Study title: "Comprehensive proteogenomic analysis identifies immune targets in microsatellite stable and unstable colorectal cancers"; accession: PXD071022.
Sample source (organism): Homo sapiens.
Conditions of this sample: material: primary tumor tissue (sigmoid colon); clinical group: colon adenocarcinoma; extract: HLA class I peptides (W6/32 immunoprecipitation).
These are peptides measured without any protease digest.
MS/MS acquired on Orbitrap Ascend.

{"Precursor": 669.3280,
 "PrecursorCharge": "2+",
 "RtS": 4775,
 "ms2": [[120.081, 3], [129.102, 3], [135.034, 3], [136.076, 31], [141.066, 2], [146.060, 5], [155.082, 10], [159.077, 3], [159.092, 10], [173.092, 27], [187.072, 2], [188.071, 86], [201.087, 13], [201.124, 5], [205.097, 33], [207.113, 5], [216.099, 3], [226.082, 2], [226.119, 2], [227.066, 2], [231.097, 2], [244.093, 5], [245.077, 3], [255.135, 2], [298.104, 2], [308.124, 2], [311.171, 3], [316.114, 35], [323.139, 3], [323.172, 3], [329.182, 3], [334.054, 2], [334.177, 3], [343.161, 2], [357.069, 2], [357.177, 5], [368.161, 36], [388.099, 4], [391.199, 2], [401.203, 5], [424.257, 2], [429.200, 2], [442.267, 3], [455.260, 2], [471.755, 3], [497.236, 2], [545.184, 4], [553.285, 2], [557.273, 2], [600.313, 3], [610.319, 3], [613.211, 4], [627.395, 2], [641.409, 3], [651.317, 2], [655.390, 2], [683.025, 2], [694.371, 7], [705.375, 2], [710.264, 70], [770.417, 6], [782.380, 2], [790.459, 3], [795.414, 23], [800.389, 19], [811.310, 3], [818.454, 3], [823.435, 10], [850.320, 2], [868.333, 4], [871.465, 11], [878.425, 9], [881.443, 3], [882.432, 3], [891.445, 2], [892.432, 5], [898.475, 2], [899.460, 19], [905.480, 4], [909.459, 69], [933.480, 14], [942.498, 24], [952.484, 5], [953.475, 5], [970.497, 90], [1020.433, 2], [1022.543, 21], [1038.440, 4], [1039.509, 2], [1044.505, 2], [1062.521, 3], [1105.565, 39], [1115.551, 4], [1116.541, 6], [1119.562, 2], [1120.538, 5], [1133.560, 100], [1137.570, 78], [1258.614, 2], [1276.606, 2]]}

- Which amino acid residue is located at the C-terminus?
  W, tryptophan.

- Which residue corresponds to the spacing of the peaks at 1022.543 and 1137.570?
  Between the peaks lies a gap of 115.027, matching aspartate (D), for which the residue mass is 115.027.

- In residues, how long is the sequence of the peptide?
  11 residues in total.

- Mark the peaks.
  {"y1": 205.10, "y2": 368.16, "y5": 694.37, "y6": 795.41, "y7": 909.46, "y8": 1022.54, "y9": 1137.57, "b2": 201.09, "b3": 316.11, "b4": 429.20, "b7": 800.39, "b8": 899.46, "b9": 970.50, "b10": 1133.56, "y7-H2O": 891.45, "y7-NH3": 892.43, "y9-H2O": 1119.56, "y9-NH3": 1120.54, "b3-H2O": 298.10, "b7-H2O": 782.38, "b8-H2O": 881.44, "b8-NH3": 882.43, "b9-H2O": 952.48, "b9-NH3": 953.48, "b10-H2O": 1115.55, "b10-NH3": 1116.54, "a2": 173.09, "a4": 401.20, "a8": 871.47, "a9": 942.50, "a10": 1105.57, "internal-NT": 216.10, "internal-ED-H2O": 227.07, "internal-ED": 245.08, "internal-LNT-H2O": 311.17, "internal-LNT": 329.18, "internal-VAY": 334.18, "internal-DLN": 343.16, "imm Y": 136.08, "imm W": 159.09}

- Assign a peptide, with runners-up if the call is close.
  * AEDLNTRVAYW 99%

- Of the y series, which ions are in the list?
  y1, y2, y5, y6, y7, y8 and y9.